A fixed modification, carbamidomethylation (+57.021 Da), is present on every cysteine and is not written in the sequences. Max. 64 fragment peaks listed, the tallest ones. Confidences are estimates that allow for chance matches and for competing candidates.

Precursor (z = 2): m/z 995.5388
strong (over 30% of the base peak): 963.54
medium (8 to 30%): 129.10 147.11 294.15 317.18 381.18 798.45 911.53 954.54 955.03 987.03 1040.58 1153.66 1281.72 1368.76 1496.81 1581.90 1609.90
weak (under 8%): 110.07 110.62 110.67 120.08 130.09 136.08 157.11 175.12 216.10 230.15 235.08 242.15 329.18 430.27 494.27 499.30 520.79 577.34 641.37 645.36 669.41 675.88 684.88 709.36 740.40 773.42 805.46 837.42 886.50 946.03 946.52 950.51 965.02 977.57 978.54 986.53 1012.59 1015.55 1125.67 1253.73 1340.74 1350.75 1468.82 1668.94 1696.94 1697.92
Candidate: RTLQGLEIELQSQLSM(ox)K [0.50] or RTIQGLEIELQSQLSM(ox)K [0.50]
The I/L forms fit the peaks equally well.
Measured neutral mass: 1989.063 Da
Fragment annotation (top candidate):
  129.10 y1-H2O
  130.09 y1-NH3
  147.11 y1
  216.10 int(QS)
  230.15 y2-CH4SO
  235.08 int(SM(ox))
  242.15 int(LQ)
  294.15 y2
  317.18 y3-CH4SO
  329.18 int(LQS)
  381.18 y3
  430.27 y4-CH4SO
  494.27 y4
  499.30 b4
  520.79 b9²⁺
  577.34 b10²⁺
  641.37 b11²⁺
  645.36 y6-CH4SO
  669.41 b6
  675.88 b12-H2O²⁺
  684.88 b12²⁺
  709.36 y6
  740.40 b13-NH3²⁺
  773.42 y7-CH4SO
  798.45 b7
  805.46 b14²⁺
  837.42 y7
  886.50 y8-CH4SO
  911.53 b8
  950.51 y8
  963.54 precursor-CH4SO²⁺
  986.53 precursor-H2O²⁺
  987.03 precursor-NH3²⁺
  1015.55 y9-CH4SO
  1040.58 b9
  1125.67 a10
  1153.66 b10
  1253.73 a11
  1281.72 b11
  1350.75 b12-H2O
  1368.76 b12
  1468.82 a13
  1496.81 b13
  1581.90 a14
  1609.90 b14
  1668.94 a15
  1696.94 b15

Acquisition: In terms of species, the sample is from Homo sapiens. The study asks how the expression level of the dominant keratin 14 R125P mutation, which causes epidermolysis bullosa simplex, reshapes the adhesome and matrisome. Integrin adhesion complexes were isolated from isogenic human keratinocyte lines expressing defined ratios of wild-type and mutant K14 and quantified by label-free spectral-count proteomics. Sample details: material: integrin adhesion complexes from keratinocytes; time: 72 h culture; extract: DTBP-crosslinked integrin adhesion complex isolation, in-gel trypsin digestion. Proteins were cut into peptides with trypsin. Acquired on Q Exactive HF.